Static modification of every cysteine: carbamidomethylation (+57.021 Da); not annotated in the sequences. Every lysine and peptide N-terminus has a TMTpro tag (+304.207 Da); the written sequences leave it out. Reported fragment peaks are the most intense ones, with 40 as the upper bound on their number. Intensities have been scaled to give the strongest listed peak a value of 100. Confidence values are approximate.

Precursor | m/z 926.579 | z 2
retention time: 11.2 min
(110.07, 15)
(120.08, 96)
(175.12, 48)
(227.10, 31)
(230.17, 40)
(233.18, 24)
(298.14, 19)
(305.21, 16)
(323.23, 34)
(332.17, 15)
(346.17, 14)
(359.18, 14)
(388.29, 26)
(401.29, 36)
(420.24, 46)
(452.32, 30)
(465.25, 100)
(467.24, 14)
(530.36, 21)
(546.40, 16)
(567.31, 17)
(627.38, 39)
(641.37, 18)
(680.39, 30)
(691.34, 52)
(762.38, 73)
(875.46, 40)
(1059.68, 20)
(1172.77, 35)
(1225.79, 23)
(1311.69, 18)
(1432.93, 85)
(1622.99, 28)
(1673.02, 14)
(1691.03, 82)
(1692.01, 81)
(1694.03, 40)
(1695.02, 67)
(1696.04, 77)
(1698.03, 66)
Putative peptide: DFLLKPELLR (confidence 0.99)
Molecular formula: C75[13C]14H148N16[15N]4O21
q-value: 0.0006
Precursor neutral mass: 1851.143 Da
What each peak is: F immonium = 120.08 | y9 = 1432.93 | y1 = 175.12 | b1 = 420.24 | y5 = 627.38 | y3 = 401.29 | y7 = 1172.77 | b3 = 680.39 | b5 = 1225.79 | y6 = 1059.68 | b2 = 567.31 | intact tag = 305.21

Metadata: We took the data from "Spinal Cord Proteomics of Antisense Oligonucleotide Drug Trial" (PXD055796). The biological material was derived from Homo sapiens. Experimental condition: run type: fraction series; material: spinal cord tissue; extract: high-pH reversed-phase peptide fraction; fraction: 25. For digestion, trypsin was used. The spectra come from Orbitrap Astral, and fragmentation was by HCD.